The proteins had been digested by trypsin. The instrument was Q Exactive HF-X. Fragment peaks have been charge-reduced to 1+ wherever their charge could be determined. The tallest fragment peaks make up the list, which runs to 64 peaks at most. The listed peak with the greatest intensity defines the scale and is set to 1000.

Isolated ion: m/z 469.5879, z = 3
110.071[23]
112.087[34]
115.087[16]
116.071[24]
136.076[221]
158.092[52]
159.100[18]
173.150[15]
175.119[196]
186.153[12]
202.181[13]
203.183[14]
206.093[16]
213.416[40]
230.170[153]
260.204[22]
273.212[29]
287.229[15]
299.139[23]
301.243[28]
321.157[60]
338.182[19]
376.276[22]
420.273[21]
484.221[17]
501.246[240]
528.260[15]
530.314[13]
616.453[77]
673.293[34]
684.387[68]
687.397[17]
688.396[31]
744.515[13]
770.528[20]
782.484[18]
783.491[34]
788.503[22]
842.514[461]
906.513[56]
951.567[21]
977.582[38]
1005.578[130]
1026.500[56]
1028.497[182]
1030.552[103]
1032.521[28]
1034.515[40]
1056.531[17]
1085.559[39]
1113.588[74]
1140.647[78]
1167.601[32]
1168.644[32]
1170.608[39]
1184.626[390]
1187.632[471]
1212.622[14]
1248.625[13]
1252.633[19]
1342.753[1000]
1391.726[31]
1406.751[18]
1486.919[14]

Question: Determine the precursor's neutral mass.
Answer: That works out to 1405.742 Da: (m/z − 1.00728) × 3.

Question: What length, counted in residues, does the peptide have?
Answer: Number of residues: 7.

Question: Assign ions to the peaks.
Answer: y1+ (175.119), y2+ (338.182), y3+ (501.246), y5+ (673.293), y6+ (1030.552), b4+ (906.513), y1-NH3+ (158.092), y2-NH3+ (321.157), y3-NH3+ (484.221), b4-CH4SO+ (842.514), b5-CH4SO+ (1005.578), b6-CH4SO+ (1168.644), parent+ (1406.751), imm(R-NH3) (112.087), imm(Y) (136.076), tag ion (230.170)

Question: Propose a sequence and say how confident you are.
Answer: [TMT6plex]-M[Oxidation]K[TMT6plex]GDYYR - 99%

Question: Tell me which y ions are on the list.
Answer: y1, y2, y3, y5 and y6.

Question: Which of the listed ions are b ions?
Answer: b4.